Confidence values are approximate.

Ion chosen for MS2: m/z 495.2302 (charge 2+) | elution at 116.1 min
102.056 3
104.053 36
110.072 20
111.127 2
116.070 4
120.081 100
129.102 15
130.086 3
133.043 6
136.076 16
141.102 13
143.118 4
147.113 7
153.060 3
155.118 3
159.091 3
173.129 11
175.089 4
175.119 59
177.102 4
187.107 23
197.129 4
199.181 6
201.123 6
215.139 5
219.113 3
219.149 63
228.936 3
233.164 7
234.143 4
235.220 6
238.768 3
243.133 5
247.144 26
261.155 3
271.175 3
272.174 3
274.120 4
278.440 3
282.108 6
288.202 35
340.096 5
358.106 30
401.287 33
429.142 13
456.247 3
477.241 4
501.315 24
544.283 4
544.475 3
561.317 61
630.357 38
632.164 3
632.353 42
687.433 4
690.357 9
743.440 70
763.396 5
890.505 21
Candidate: (-17.03)-QDMAC(+57.02)LIR, probability 0.99
Elemental formula: C40H68N12O13S2
Mass error: -1.2 ppm
Explained intensity: 36%
Backbone bonds with an ion: 6 of 7
Precursor neutral mass: 988.446 Da
Assigned peaks:
102.056 3 n/a
104.053 36 imm M
110.072 20 n/a
111.127 2 n/a
116.070 4 n/a
120.081 100 n/a
129.102 15 n/a
130.086 3 n/a
133.043 6 imm C(cam)
136.076 16 n/a
141.102 13 n/a
143.118 4 n/a
147.113 7 n/a
153.060 3 n/a
155.118 3 n/a
159.091 3 n/a
173.129 11 n/a
175.089 4 n/a
175.119 59 y1
177.102 4 n/a
187.107 23 n/a
197.129 4 n/a
199.181 6 n/a
201.123 6 n/a
215.139 5 n/a
219.113 3 n/a
219.149 63 n/a
228.936 3 n/a
233.164 7 n/a
234.143 4 n/a
235.220 6 n/a
238.768 3 n/a
243.133 5 n/a
247.144 26 n/a
261.155 3 n/a
271.175 3 y2-17
272.174 3 n/a
274.120 4 n/a
278.440 3 n/a
282.108 6 n/a
288.202 35 y2
340.096 5 b3-18
358.106 30 b3
401.287 33 y3
429.142 13 b4
456.247 3 n/a
477.241 4 n/a
501.315 24 n/a
544.283 4 n/a
544.475 3 n/a
561.317 61 y4
630.357 38 n/a
632.164 3 n/a
632.353 42 y5
687.433 4 n/a
690.357 9 n/a
743.440 70 n/a
763.396 5 y6
890.505 21 n/a
Likely interfering peptide: VFLENVIR (2+, m/z 495.29): b2 247.144, y4 501.315, y5 630.357, y6 743.440, y7 890.505

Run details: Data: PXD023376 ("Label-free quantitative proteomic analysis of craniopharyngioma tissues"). The origin of the sample is Homo sapiens. The sample: material: tumor tissue; clinical group: adamantinomatous craniopharyngioma. Proteins were subjected to digestion with trypsin. Spectra from Q Exactive Plus, fragmentation method HCD.